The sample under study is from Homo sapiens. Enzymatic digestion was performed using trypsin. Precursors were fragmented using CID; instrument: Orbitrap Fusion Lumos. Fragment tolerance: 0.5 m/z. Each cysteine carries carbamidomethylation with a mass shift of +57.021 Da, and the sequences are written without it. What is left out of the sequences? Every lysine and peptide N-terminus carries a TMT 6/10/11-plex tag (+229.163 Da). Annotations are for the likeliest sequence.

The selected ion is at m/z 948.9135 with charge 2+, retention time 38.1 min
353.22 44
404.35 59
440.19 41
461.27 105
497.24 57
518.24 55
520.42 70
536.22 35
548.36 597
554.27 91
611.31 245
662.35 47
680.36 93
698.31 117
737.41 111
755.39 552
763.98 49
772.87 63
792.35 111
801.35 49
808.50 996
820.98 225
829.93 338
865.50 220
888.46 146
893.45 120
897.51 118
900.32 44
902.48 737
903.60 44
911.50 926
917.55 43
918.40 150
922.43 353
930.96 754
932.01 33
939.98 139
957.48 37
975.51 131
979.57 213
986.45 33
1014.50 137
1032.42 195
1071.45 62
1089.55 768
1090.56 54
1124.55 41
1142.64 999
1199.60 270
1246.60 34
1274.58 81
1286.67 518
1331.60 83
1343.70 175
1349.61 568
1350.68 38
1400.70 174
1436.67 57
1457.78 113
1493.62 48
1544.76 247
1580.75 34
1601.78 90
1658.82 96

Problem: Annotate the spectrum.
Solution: [(1142.64, "b_10"), (808.50, "b_6"), (1089.55, "y_14"), (548.36, "b_4"), (1349.61, "y_16"), (755.39, "y_10"), (1286.67, "b_12"), (922.43, "b_8"), (1199.60, "b_11"), (1544.76, "b_16"), (611.31, "y_8"), (865.50, "b_7"), (979.57, "b_9"), (1032.42, "y_13"), (1343.70, "b_13"), (1400.70, "b_14"), (918.40, "y_11"), (939.98, "prec-H2O++"), (1014.50, "y_13-H2O"), (975.51, "y_12"), (698.31, "y_9"), (1457.78, "b_15"), (737.41, "y_10-H2O"), (461.27, "b_3"), (1658.82, "b_18"), (680.36, "y_9-H2O"), (554.27, "y_7"), (1601.78, "b_17"), (1331.60, "y_16-H2O"), (520.42, "a_4"), (1071.45, "y_14-H2O"), (404.35, "b_2"), (497.24, "y_6"), (1436.67, "y_17"), (1090.56, "y_14 13C"), (1493.62, "y_18"), (900.32, "y_11-H2O"), (353.22, "y_4"), (440.19, "y_5"), (1124.55, "b_10-H2O"), (1350.68, "y_16 13C"), (957.48, "y_12-H2O"), (536.22, "y_7-H2O"), (1580.75, "y_19")]

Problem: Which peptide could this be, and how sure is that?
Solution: SSGSPYGGGYGSGGGSGGYG
Confidence: almost certain, 99%